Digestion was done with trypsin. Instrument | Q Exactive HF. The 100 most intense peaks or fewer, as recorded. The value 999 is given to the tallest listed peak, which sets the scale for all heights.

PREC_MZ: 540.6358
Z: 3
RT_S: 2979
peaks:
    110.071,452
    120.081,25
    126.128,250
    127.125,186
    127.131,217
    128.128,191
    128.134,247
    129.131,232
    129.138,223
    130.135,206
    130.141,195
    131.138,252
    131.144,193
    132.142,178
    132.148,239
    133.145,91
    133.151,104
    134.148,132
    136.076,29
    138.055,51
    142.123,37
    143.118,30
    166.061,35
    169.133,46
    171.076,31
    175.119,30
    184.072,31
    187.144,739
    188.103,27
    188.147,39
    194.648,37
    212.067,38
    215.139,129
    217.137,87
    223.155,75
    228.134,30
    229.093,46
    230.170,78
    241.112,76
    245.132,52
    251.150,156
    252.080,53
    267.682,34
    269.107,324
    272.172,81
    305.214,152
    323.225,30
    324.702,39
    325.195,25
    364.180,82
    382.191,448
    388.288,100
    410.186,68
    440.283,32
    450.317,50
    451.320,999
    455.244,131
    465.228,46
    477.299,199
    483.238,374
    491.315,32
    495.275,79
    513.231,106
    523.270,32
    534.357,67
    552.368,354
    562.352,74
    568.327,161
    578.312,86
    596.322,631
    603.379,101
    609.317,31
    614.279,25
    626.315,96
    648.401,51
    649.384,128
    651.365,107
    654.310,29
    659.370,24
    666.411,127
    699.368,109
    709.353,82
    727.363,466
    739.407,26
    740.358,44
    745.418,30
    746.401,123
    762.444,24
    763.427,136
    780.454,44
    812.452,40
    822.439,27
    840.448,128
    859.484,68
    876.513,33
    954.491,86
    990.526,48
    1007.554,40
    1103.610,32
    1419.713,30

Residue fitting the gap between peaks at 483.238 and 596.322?
The difference is 113.084, which corresponds to leucine or isoleucine (L/I), residue mass 113.084.

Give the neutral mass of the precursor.
Take the m/z, subtract 1.00728, multiply what remains by 3, and you get 1618.886 Da.

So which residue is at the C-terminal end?
K, lysine.

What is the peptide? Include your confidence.
TIMHLMINNTK(+304.21) (99%)

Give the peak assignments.
451.320 y1+, 552.368 y2+, 666.411 y3+, 780.454 y4+, 215.139 b2+, 483.238 b4+, 596.322 b5+, 727.363 b6+, 840.448 b7+, 954.491 b8+, 534.357 y2-H2O+, 267.682 y2-H2O++, 648.401 y3-H2O+, 649.384 y3-NH3+, 324.702 y3-H2O++, 325.195 y3-NH3++, 762.444 y4-H2O+, 763.427 y4-NH3+, 876.513 y5-NH3+, 1007.554 y6-NH3+, 465.228 b4-H2O+, 578.312 b5-H2O+, 709.353 b6-H2O+, 822.439 b7-H2O+, 187.144 a2+, 455.244 a4+, 568.327 a5+, 699.368 a6+, 812.452 a7+, 217.137 internal IM-CO, 223.155 internal HL-CO, 228.134 internal IN, 229.093 internal NN, 241.112 internal MH-CO, 245.132 internal IM, 251.150 internal HL, 269.107 internal MH, 382.191 internal IMH, 495.275 internal IMHL, 513.231 internal MHLM, 110.071 immonium H, 305.214 tag ion, 126.128 reporter ion, 127.125 reporter ion, 127.131 reporter ion, 128.128 reporter ion, 128.134 reporter ion, 129.131 reporter ion, 129.138 reporter ion, 130.135 reporter ion, 130.141 reporter ion, 131.138 reporter ion, 131.144 reporter ion, 132.142 reporter ion, 132.148 reporter ion, 133.145 reporter ion, 133.151 reporter ion, 134.148 reporter ion, 188.147 a2+ iso1

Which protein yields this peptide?
Dynamin-1 (Dnm1, P21575), residues 684 to 694; it is shared, with other genes numbering 1.